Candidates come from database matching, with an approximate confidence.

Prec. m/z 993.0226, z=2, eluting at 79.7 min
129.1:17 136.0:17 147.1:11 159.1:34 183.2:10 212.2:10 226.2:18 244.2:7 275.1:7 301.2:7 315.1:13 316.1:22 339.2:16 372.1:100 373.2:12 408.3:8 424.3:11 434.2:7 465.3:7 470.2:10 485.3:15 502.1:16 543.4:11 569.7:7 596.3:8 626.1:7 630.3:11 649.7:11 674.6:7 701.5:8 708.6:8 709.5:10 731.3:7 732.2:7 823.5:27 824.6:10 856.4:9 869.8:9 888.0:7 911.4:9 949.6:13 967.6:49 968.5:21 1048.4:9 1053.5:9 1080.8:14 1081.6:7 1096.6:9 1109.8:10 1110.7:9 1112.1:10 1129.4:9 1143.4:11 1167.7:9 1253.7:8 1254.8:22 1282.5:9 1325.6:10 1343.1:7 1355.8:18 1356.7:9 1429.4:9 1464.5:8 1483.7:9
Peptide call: SDLWQTSSIGSPLQIPQK
Assignment confidence: 0.99
Modifications: none | Mass error: +2.1 ppm | Bond coverage: 12 of 17 | Order not shown by the fragments: S1-L3, G10-S11, P12-Q14
Marked peaks:
129.1 17 y1-H2O+
136.0 17 n/a
147.1 11 y1+
159.1 34 immonium W
183.2 10 n/a
212.2 10 n/a
226.2 18 n/a
244.2 7 n/a
275.1 7 y2+
301.2 7 n/a
315.1 13 n/a
316.1 22 b3+
339.2 16 n/a
372.1 100 y3+
373.2 12 y3+ M+1
408.3 8 n/a
424.3 11 n/a
434.2 7 n/a
465.3 7 n/a
470.2 10 n/a
485.3 15 y4+
502.1 16 b4+
543.4 11 n/a
569.7 7 n/a
596.3 8 y5-NH3+
626.1 7 n/a
630.3 11 b5+
649.7 11 n/a
674.6 7 n/a
701.5 8 n/a
708.6 8 n/a
709.5 10 y6-NH3+
731.3 7 b6+
732.2 7 n/a
823.5 27 y7+
824.6 10 y7+ M+1
856.4 9 n/a
869.8 9 n/a
888.0 7 n/a
911.4 9 n/a
949.6 13 y17++ or y9-H2O+
967.6 49 y9+
968.5 21 y9+ M+1
1048.4 9 n/a
1053.5 9 n/a
1080.8 14 y10+
1081.6 7 n/a
1096.6 9 n/a
1109.8 10 n/a
1110.7 9 n/a
1112.1 10 n/a
1129.4 9 n/a
1143.4 11 n/a
1167.7 9 y11+
1253.7 8 n/a
1254.8 22 y12+
1282.5 9 n/a
1325.6 10 n/a
1343.1 7 n/a
1355.8 18 y13+
1356.7 9 y13+ M+1
1429.4 9 n/a
1464.5 8 n/a
1483.7 9 y14+ or b14-NH3+

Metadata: Species: Xenopus laevis. The study asks why the histone variant H3.3, and in particular its serine 31, is required for Xenopus gastrulation. Biotinylated H3.3 N-terminal tail peptides (wild type, S31A, phospho-mimic S31D) were used as baits in pull-downs from interphase or mitotic Xenopus egg extracts to identify proteins attracted or repelled by the S31 change. Conditions of this sample: material: egg extract; extract: biotinylated H3.3 N-terminal tail peptide pull-down, streptavidin beads. Cleaved with trypsin. Which instrument and fragmentation? Orbitrap Fusion and HCD. Fragment masses are of low resolution, good to about 0.5 m/z.